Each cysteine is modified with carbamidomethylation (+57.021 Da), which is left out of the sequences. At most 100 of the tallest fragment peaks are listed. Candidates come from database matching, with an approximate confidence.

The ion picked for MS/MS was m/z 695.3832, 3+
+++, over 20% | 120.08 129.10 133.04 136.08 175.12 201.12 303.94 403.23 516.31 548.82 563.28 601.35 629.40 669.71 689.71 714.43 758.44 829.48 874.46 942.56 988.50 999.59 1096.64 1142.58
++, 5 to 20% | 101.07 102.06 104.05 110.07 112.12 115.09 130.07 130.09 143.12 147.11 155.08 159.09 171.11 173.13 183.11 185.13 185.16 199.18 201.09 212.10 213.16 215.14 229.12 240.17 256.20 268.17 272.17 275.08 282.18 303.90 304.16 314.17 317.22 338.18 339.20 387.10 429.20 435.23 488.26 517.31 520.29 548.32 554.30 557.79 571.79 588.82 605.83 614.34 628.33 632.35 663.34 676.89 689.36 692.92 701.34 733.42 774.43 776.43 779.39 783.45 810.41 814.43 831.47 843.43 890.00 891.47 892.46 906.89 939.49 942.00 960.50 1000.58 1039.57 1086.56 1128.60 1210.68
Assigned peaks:
ion	m/z
y1	175.12
y2	304.16
y3	403.23
y4	516.31
y5	629.40
y6	758.44
y7	829.48
y8	942.56
y9	999.59
y10	1096.64
y10++	548.82
y11	1210.68
b3	488.26
b4	601.35
b5	714.43
b6	874.46
b7	988.50
b9	1142.58
b9++	571.79
b10++	628.33
b9-NH3++	563.28
prec-NH3+++	689.71
internal GL-CO	143.12
internal PG	155.08
internal GL	171.11
internal LA	185.13
internal IV-CO	185.16
internal AE	201.09
internal VE-CO	201.12
internal NP	212.10
internal IV	213.16
internal VE	229.12
internal PGL	268.17
internal CN	275.08
internal LAE	314.17
internal PGLA	339.20
E immonium	102.06
C(cam) immonium	133.04
W immonium	159.09
Peptide call: RW[+31.9898]LLLCNPGLAEIIVER (fairly confident)
Chemical formula: C93H154N26O26S
Calculated monoisotopic mass: 2083.1248 Da
Error: +1.4 ppm
Bonds covered: 14 of 16
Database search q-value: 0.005
Protein: Glycogen phosphorylase, brain form (Pygb, Q8CI94)
Protein positions: 491-507
Order not fixed by the main ion series: R1-L3

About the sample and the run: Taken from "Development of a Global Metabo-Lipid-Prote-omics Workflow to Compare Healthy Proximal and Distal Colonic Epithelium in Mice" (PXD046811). The sample analysed here came from Mus musculus. Experimental condition: genotype: wild type; health: healthy. Protease used: trypsin. Run on Q Exactive HF-X, fragmented with HCD.